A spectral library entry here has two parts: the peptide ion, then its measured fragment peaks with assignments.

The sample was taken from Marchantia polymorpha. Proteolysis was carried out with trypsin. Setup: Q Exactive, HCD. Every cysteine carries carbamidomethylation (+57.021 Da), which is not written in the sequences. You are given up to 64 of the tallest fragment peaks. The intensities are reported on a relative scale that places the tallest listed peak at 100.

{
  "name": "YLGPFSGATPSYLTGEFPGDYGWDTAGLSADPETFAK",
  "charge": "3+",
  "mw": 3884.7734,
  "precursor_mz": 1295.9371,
  "mz": [120.081, 129.103, 130.087, 136.076, 147.113, 155.082, 159.077, 159.092, 187.072, 217.134, 218.150, 227.103, 244.108, 249.160, 270.108, 288.119, 302.152, 310.140, 328.151, 348.156, 365.219, 405.177, 417.177, 433.173, 461.238, 466.267, 490.194, 544.279, 546.258, 562.286, 578.300, 600.279, 618.290, 648.273, 665.327, 674.352, 676.270, 692.362, 748.360, 775.381, 791.297, 793.396, 807.389, 849.410, 866.444, 874.338, 876.426, 878.427, 894.438, 963.380, 965.459, 1020.405, 1040.472, 1049.477, 1078.537, 1123.015, 1135.566, 1206.604, 1241.582, 1307.644, 1308.654, 1354.666, 1406.592, 1422.677],
  "intensity": [24.08, 7.79, 6.67, 16.14, 16.14, 4.64, 5.18, 13.72, 4.05, 5.28, 21.36, 6.21, 3.34, 4.32, 30.40, 11.48, 5.01, 5.54, 6.32, 3.59, 18.59, 10.23, 7.17, 8.92, 3.48, 18.08, 7.75, 4.14, 4.71, 4.14, 5.14, 5.14, 4.41, 7.13, 3.39, 4.22, 8.36, 100.00, 12.45, 3.61, 13.72, 8.18, 22.78, 3.41, 3.98, 3.54, 18.15, 23.77, 18.93, 3.48, 50.54, 3.54, 4.30, 29.93, 12.05, 7.13, 28.91, 9.58, 4.79, 5.53, 6.18, 3.61, 5.11, 7.09],
  "annotation": ["F immonium", "y1-H2O", "y1-NH3", "Y immonium", "y1", "internal GP", "internal TG", "W immonium", "internal GE", "", "y2", "internal PE", "internal GW", "a2", "internal PGD", "internal TGE", "internal GPF", "internal PET-H2O", "internal PET", "internal PSY", "y3", "", "internal FPGD", "internal PGDY", "internal PSYL", "y4", "internal PGDYG", "", "internal PETFA", "internal PSYLT", "b5", "", "", "", "b6", "y6-H2O", "internal PGDYGW", "y6", "", "b8-H2O", "", "b8", "y7", "", "a9", "", "b9-H2O", "y8", "b9", "", "y9", "", "y20-H2O^2", "y20^2", "", "y21^2", "y11", "y12", "b12", "y13", "y13 M+1", "b13", "", "y14"]
}
Match probability: 0.99

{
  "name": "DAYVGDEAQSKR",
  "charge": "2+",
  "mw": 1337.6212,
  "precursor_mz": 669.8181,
  "mz": [101.072, 101.214, 120.081, 129.103, 133.062, 136.076, 144.801, 145.098, 147.076, 163.201, 173.092, 175.120, 180.929, 185.166, 187.072, 187.109, 208.082, 210.028, 213.160, 219.151, 219.639, 226.156, 228.135, 229.156, 233.166, 235.145, 245.114, 246.150, 261.159, 270.145, 274.120, 276.135, 277.127, 279.071, 283.147, 305.115, 311.139, 343.164, 347.210, 350.137, 352.221, 359.028, 361.028, 375.205, 383.435, 389.145, 390.248, 418.805, 423.193, 445.722, 454.303, 475.012, 495.256, 499.751, 561.816, 562.315, 576.792, 718.382, 720.303, 833.419, 890.440, 934.608, 989.505, 1377.447],
  "intensity": [6.94, 4.88, 16.24, 17.07, 7.95, 100.00, 5.47, 10.82, 8.04, 5.97, 25.42, 10.86, 5.68, 11.15, 13.35, 13.17, 6.09, 7.06, 9.43, 6.38, 5.16, 19.82, 9.82, 46.00, 6.82, 11.05, 25.10, 4.97, 6.92, 6.23, 7.04, 13.35, 5.56, 6.11, 7.43, 16.54, 7.71, 12.24, 13.26, 44.04, 5.58, 11.88, 16.28, 9.10, 6.34, 12.78, 7.73, 5.85, 6.24, 11.91, 13.96, 6.41, 9.73, 9.72, 11.19, 12.57, 12.98, 8.56, 14.48, 8.40, 52.00, 6.63, 25.83, 6.71],
  "annotation": ["Q immonium", "", "", "", "", "Y immonium", "", "", "", "", "", "y1", "", "", "b2", "", "", "", "", "", "", "", "", "", "", "", "", "", "", "", "", "", "", "", "", "", "", "", "", "b3", "", "", "", "", "", "", "y3", "", "", "y8^2", "", "", "y9^2", "", "", "", "y10^2", "y6", "", "y7", "y8", "", "y9", ""]
}
Match probability: 0.99

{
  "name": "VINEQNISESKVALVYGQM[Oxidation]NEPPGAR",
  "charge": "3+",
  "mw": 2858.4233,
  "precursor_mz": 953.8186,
  "mz": [101.072, 129.103, 136.076, 147.113, 157.499, 175.120, 185.166, 201.124, 210.025, 213.160, 226.082, 228.135, 242.151, 244.094, 246.157, 246.833, 282.183, 284.197, 288.192, 295.141, 300.192, 303.179, 313.189, 327.205, 329.256, 372.153, 376.117, 400.231, 426.236, 456.250, 486.195, 497.284, 545.293, 578.796, 599.278, 618.276, 626.328, 698.353, 706.877, 707.387, 715.399, 740.370, 811.431, 814.466, 888.414, 926.305, 936.949, 1000.501, 1008.478, 1016.492, 1024.990, 1072.487, 1139.086, 1171.561, 1172.522, 1174.547, 1224.592, 1235.541, 1324.633, 1358.735, 1360.740, 1363.628, 1447.638, 2676.047],
  "intensity": [11.60, 10.10, 9.31, 4.84, 4.68, 11.99, 45.26, 8.39, 6.63, 23.68, 5.56, 10.72, 4.71, 15.98, 6.89, 4.33, 9.94, 6.03, 4.53, 10.08, 8.17, 6.13, 4.83, 11.49, 4.84, 6.16, 6.49, 10.12, 4.82, 5.05, 6.51, 100.00, 16.52, 5.21, 9.15, 8.08, 9.04, 10.15, 5.95, 5.23, 6.28, 16.41, 8.17, 10.90, 8.55, 5.88, 6.46, 8.59, 12.65, 8.48, 6.38, 26.17, 6.99, 7.71, 6.15, 5.60, 9.51, 19.43, 10.92, 22.49, 9.80, 12.92, 7.79, 6.73],
  "annotation": ["Q immonium", "", "Y immonium", "", "", "y1", "a2", "internal IS", "", "b2", "internal NE-H2O", "internal IN", "", "internal NE", "y2", "", "", "internal VAL", "", "", "", "y3", "", "b3", "", "internal NEQ", "", "y4", "", "b4", "internal NEQN", "y5", "", "", "", "y11^2", "y6", "b6", "b13^2", "", "", "y7", "b7", "", "", "", "", "", "", "y19-NH3^2", "", "y10", "", "", "", "", "", "y11", "", "", "", "", "", ""]
}
Match probability: 0.99